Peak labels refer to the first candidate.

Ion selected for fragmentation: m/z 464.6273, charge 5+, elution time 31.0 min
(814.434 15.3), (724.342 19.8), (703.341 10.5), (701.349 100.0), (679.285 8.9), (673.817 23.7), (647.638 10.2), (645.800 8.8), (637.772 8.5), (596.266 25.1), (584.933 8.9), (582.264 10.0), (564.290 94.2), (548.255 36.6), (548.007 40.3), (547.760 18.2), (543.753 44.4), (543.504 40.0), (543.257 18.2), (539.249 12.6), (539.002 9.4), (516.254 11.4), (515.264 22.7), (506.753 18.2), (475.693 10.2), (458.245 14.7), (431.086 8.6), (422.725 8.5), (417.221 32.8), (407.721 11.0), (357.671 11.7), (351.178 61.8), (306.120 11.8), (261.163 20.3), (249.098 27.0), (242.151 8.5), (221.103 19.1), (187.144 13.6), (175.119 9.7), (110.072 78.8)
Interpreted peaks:
y1 175.119
y3 417.221
y4 564.290
y5 701.349
y5++ 351.178
y6 814.434
y6++ 407.721
y7++ 458.245
y11++ 673.817
y12++ 724.342
y17+++ 647.638
b2 242.151
b10-H2O++ 506.753
imm. H 110.072
Peptide: LQHGLEGHTGC[Carbamidomethyl]VN[Deamidated]TLHFNQR
Match confidence: 70%
Also possible: LQ[Deamidated]HGLEGHTGC[Carbamidomethyl]VNTLHFNQR 30%
Source protein: DDB1- and CUL4-associated factor 8 (DCAF8, Q5TAQ9)
Location: 185-204
Organism: Homo sapiens
Measured neutral mass: 2318.100 Da

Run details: This one is from Homo sapiens. Protein digestion was performed with trypsin. Fragmentation was done with HCD.